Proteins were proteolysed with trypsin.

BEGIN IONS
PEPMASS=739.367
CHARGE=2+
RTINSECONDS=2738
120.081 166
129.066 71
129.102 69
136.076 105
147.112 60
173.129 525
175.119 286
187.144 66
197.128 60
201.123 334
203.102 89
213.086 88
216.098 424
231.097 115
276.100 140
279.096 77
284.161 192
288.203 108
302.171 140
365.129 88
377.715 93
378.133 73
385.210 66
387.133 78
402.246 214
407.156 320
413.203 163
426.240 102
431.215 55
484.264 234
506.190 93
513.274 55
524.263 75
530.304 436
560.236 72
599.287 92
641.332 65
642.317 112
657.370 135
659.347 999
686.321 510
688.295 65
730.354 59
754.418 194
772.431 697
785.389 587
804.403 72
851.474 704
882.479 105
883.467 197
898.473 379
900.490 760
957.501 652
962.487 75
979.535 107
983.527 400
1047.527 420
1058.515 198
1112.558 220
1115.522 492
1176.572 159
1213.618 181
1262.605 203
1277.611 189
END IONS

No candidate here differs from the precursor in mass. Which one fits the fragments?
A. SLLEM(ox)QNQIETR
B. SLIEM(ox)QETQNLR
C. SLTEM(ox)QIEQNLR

Final answer: C, SLTEM(ox)QIEQNLR. b and y ions matched to peaks: 3 for A, 6 for B and 14 for C.

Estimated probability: 99%
Annotation: a2 173.129; y1 175.119; b2 201.123; int. TE-CO 203.102; int. TE-H2O 213.086; int. TE 231.097; int. M(ox)Q 276.100; b3-H2O 284.161; y2 288.203; b3 302.171; y6-H2O++ 377.715; int. TEM(ox) 378.133; y3 402.246; b4-H2O 413.203; b4 431.215; int. TEM(ox)Q 506.190; y4-NH3 513.274; y8++ 524.263; y4 530.304; b5-H2O 560.236; y5-H2O 641.332; y5-NH3 642.317; y5 659.347; b6-H2O 688.295; y6-H2O 754.418; y6 772.431; y7-H2O 882.479; y7-NH3 883.467; y7 900.490; y8-CH4SO 983.527; y8 1047.527; y9 1176.572; y10-CH4SO 1213.618; y10 1277.611